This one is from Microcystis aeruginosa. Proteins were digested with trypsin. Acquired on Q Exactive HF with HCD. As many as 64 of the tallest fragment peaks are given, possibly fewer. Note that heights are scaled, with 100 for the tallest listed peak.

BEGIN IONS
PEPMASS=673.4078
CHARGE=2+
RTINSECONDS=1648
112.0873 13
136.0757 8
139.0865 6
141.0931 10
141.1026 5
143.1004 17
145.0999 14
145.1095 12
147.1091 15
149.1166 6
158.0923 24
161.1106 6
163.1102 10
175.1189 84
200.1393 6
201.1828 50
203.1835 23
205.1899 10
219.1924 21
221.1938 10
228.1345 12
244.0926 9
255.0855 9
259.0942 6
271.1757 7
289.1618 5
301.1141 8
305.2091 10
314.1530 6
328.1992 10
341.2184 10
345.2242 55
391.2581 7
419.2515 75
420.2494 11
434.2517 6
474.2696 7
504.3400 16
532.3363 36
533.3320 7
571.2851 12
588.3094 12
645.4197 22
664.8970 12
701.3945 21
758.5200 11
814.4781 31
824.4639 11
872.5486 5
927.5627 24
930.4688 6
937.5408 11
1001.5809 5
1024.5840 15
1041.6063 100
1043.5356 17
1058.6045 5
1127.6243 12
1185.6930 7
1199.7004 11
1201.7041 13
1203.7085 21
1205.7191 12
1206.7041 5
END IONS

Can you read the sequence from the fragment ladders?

Precursor m/z = 673.4078, charge = 2+, neutral mass = 1344.801 Da.

Start at 19.018 (water plus a proton) and follow the y series from the C-terminus:
y1 175.1189: +156.1011 = R
y3 345.2242: +170.1053 = a gap that may be A + V, or G + L/I (this step gives no order)
y4 474.2696: +129.0454 = E
y5 588.3094: +114.0398 = N
y6 701.3945: +113.0851 = L/I
y7 814.4781: +113.0836 = L/I
y8 927.5627: +113.0846 = L/I
From the last y ion to the intact peptide (MH+): 418.25 = N with the terminal +304.21

With a proton (1.007) as the starting point, the b ladder from the N-terminus reads:
b1 419.2515: +418.2442 = N with the terminal +304.21
b2 532.3363: +113.0848 = L/I
b3 645.4197: +113.0834 = L/I
b4 758.5200: +113.1003 = L/I
b5 872.5486: +114.0286 = N
b6 1001.5809: +129.0323 = E
b7 1058.6045: +57.0236 = G
Step from the last b ion to MH+ less water: 269.19 = a gap that may be L/I + R (this step gives no order)

b 1058.6045 plus y 175.1189 differs from the neutral mass plus two protons by 113.09 = L/I

The spectrum is assigned to (+304.21)-NILLNEGLR, calculated mass 1344.803 Da. The mass differences alone cannot distinguish L from I.

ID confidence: high, 99%
Fragment annotation:
112.0873 → imm R-NH3
158.0923 → y1-NH3+
175.1189 → y1+
200.1393 → internal LN-CO
228.1345 → internal LN
244.0926 → internal NE
271.1757 → y2-NH3+
301.1141 → internal NEG
328.1992 → y3-NH3+
341.2184 → internal LLN
345.2242 → y3+
391.2581 → a1+
419.2515 → b1+
474.2696 → y4+
504.3400 → a2+
532.3363 → b2+
571.2851 → y5-NH3+
588.3094 → y5+
645.4197 → b3+
664.8970 → precursor-NH3++
701.3945 → y6+
758.5200 → b4+
814.4781 → y7+
872.5486 → b5+
927.5627 → y8+
1001.5809 → b6+
1041.6063 → b7-NH3+
1058.6045 → b7+